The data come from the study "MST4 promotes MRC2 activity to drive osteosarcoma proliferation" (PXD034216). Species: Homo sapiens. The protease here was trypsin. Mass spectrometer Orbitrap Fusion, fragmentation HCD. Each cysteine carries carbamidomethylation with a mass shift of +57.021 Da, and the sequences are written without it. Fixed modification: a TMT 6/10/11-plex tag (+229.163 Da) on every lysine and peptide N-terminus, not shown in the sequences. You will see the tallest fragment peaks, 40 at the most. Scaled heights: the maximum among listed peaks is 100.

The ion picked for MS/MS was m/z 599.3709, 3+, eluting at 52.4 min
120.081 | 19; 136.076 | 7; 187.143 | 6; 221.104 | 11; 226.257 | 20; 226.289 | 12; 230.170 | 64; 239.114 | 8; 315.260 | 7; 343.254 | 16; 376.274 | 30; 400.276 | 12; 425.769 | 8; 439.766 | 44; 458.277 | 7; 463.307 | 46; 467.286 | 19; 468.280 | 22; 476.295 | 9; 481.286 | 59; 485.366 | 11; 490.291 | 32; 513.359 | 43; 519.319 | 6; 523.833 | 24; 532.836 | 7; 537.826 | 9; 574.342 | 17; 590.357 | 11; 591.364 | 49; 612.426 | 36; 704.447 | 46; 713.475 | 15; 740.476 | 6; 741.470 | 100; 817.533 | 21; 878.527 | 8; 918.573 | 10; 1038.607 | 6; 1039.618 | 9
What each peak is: 376.274: y_1 +K, 463.307: y_2 +S, 591.364: y_3 +Q, 704.447: y_4 +L, 817.533: y_5 +L, 918.573: y_6 +T, 343.254: b_1 +I, 400.276: b_2 +G, 513.359: b_3 +I, 612.426: b_4 +V, 741.470: b_5 +E, 878.527: b_6 +H, 439.766: b_6++, 490.291: b_7++ +T, 574.342: y_3-NH3, 1038.607: y_7-NH3, 519.319: y_7-H2O++, 481.286: b_7-H2O++, 537.826: b_8-H2O++, 315.260: a_1, 485.366: a_3, 713.475: a_5, 221.104: int HT-H2O, 239.114: int HT, 230.170: intact tag
Match: IGIVEHTLLQSK (99%)
Elemental formula: C76[13C]8H144N18[15N]2O22; Calculated monoisotopic mass: 1795.0973 Da; Precursor error: -3.6 ppm; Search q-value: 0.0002; From protein: Intraflagellar transport protein 57 homolog (IFT57, Q9NWB7); Location: 394-405; Observed mass: 1795.091 Da